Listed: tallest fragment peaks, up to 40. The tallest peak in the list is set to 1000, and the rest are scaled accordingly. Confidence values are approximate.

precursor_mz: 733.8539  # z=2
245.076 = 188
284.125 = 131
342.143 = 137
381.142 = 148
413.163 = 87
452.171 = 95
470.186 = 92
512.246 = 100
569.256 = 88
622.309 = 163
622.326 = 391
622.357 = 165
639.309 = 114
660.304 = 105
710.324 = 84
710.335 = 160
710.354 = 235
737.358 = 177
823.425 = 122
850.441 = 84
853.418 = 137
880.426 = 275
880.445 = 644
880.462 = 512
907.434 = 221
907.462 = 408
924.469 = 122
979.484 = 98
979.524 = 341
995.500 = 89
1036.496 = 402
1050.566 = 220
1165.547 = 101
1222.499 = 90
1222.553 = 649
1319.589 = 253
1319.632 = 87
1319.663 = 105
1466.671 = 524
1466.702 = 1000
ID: FPGEEGLDYGGVAR, 99%
Monoisotopic mass: 1465.6838 Da | Backbone bonds with an ion: 8 of 13 | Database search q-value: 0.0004 | Protein: E3 ubiquitin-protein ligase Itchy homolog (ITCH, Q96J02) | Precursor neutral mass: 1465.693 Da
Ions assigned:
internal PGE 284.125
internal PGEE 413.163
internal PGEEG 470.186
y6 622.326
y13++ 660.304
y7 737.358
y8 850.441
y9 907.462
y10 1036.496
y11 1165.547
y12 1222.553
y13 1319.632

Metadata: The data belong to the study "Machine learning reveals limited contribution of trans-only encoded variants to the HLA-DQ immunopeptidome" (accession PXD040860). The sample is from Homo sapiens. The sample: run type: fraction series; strain: IHW09090; material: HLA-homozygous B lymphoblastoid cells; medium: RPMI with 15% fetal bovine serum and sodium pyruvate; extract: HLA-DQ-bound peptides (SPVL3 antibody affinity eluate); fraction: RP-HPLC fraction 20. The experiment did not involve protease digestion of the sample. Data were collected on TripleTOF 5600.